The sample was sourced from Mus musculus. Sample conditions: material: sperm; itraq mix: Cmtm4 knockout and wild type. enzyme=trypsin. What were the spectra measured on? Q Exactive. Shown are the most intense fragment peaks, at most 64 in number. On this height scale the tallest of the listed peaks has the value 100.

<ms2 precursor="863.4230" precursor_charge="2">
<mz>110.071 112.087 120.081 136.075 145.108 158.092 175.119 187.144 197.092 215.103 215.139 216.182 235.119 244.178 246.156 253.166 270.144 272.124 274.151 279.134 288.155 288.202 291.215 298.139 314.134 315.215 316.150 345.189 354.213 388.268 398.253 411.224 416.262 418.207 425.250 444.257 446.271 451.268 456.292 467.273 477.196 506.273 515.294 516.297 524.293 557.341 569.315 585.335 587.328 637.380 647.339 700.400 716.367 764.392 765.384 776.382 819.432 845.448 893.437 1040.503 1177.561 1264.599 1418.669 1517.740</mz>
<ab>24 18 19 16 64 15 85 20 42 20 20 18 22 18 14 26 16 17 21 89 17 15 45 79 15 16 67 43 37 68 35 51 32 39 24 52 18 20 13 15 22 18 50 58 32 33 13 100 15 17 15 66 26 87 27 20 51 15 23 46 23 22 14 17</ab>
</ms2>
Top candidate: (itraq4)-VAM(ox)SHFEPSEYIR, firm
Modified residues: an iTRAQ 4-plex tag on the N-terminus and oxidation on M3; Calculated monoisotopic mass: 1724.8314 Da; Share of listed intensity explained: 29%; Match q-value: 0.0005; From protein: Aconitate hydratase, mitochondrial (Aco2, Q99KI0); Protein positions: 32-44; Species: Mus musculus; Observed mass: 1724.831 Da; Order not fixed by the main ion series: P8-E10
Peak identities: 110.07 = imm. H | 112.09 = imm. R-NH3 | 120.08 = imm. F | 136.08 = imm. Y | 145.11 = whole tag | 158.09 = y(1)-NH3 | 175.12 = y(1) | 216.18 = a(1) | 244.18 = b(1) | 288.20 = y(2) | 314.13 = internal-EPS | 315.22 = b(2) | 398.25 = b(3)-CH4SO | 451.27 = y(3) | 477.20 = internal-PSEY | 764.39 = y(6) | 893.44 = y(7) | 1040.50 = y(8) | 1177.56 = y(9) | 1264.60 = y(10) | 1418.67 = y(12)-CH4SO